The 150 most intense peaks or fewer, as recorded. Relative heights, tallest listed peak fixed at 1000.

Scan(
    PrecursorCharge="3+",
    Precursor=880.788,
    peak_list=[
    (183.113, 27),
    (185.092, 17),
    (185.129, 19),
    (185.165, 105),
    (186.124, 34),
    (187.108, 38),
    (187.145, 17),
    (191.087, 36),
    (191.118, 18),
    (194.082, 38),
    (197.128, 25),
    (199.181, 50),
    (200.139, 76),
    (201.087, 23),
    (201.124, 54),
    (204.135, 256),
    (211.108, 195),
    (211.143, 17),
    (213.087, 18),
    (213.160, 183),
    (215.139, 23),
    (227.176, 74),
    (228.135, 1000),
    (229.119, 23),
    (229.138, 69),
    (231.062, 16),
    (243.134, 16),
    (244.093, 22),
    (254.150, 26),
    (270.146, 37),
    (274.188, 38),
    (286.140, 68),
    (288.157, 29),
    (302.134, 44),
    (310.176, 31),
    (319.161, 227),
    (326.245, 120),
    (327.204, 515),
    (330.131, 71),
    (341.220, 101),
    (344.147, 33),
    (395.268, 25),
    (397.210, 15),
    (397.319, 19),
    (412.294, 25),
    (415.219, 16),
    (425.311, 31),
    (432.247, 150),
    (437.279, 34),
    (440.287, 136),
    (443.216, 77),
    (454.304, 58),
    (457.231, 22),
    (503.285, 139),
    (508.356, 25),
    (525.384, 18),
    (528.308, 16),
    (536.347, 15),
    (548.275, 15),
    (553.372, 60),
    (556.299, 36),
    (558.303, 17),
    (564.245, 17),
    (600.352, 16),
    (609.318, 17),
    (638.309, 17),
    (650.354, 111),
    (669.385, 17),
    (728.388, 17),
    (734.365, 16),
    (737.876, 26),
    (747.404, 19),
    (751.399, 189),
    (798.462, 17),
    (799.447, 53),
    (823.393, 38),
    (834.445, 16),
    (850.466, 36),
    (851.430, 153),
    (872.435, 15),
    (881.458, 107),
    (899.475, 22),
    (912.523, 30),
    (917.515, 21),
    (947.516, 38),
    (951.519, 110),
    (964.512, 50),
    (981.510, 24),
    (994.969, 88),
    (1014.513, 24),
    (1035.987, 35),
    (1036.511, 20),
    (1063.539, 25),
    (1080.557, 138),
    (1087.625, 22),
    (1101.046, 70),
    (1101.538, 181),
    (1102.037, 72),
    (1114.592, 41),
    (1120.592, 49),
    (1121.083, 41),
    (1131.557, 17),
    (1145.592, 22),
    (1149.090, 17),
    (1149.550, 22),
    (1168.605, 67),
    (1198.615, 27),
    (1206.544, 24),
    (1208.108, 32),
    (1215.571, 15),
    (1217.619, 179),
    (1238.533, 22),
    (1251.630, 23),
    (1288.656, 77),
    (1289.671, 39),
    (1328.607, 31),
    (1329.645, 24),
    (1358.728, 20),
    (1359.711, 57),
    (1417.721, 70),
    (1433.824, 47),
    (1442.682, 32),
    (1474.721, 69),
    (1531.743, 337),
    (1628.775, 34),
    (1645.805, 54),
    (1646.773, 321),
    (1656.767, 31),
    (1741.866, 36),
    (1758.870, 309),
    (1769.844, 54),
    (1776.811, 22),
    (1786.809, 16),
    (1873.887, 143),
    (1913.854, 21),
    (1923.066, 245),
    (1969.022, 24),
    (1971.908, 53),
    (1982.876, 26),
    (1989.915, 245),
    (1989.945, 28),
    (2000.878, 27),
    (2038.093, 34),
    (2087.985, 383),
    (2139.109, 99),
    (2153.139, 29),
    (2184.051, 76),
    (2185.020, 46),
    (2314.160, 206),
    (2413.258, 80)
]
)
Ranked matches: {"VQVLLVDDLNGGEAHETVTFALDGK": 0.99}
Modifications: none
Formula: C116H186N30O40
Taxon: Streptomyces rimosus
Labelled peaks: 183.113 = internal-TV-H2O | 185.129 = internal-AL | 185.165 = internal-VL-CO | 186.124 = y2-H2O | 187.108 = y2-NH3 | 199.181 = internal-LL-CO | 200.139 = a2 | 201.087 = internal-EA | 201.124 = internal-TV | 204.135 = y2 | 211.108 = b2-NH3 | 213.160 = internal-VL | 227.176 = internal-LL | 228.135 = b2 | 229.119 = internal-DL | 229.138 = b2 isotope | 231.062 = internal-DD | 244.093 = internal-GGE | 286.140 = internal-LDG | 302.134 = y3-NH3 | 310.176 = b3-NH3 | 319.161 = y3 | 326.245 = internal-VLL | 327.204 = b3 | 330.131 = internal-VDD | 341.220 = internal-QVL | 344.147 = internal-DDL | 412.294 = a4 | 415.219 = y4-NH3 | 425.311 = internal-VLLV | 432.247 = y4 | 440.287 = b4 | 443.216 = internal-LVDD | 454.304 = internal-QVLL | 503.285 = y5 | 536.347 = b5-NH3 | 553.372 = b5 | 609.318 = y11(2+) | 650.354 = y6 | 734.365 = y7-NH3 | 751.399 = y7 | 823.393 = y16(2+) | 850.466 = y8 | 951.519 = y9 | 994.969 = y19(2+) | 1035.987 = y20-NH3(2+) | 1063.539 = y10-NH3 | 1080.557 = y10 | 1101.046 = y21(2+) | 1198.615 = y23-NH3(2+) | 1217.619 = y11 | 1288.656 = y12 | 1474.721 = y14 | 1531.743 = y15 | 1628.775 = y16-NH3 | 1645.805 = y16 | 1741.866 = y17-NH3 | 1758.870 = y17 | 1873.887 = y18 | 1971.908 = y19-NH3 | 2087.985 = y20 | 2184.051 = y21-NH3 | 2314.160 = y22 | 2413.258 = y23

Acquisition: The material is from Streptomyces rimosus subsp. rimosus. Conditions of this sample: material: cells. The sample was digested using trypsin. Instrument used: Q Exactive HF. The software merged each recognised isotope cluster into one peak at charge 1.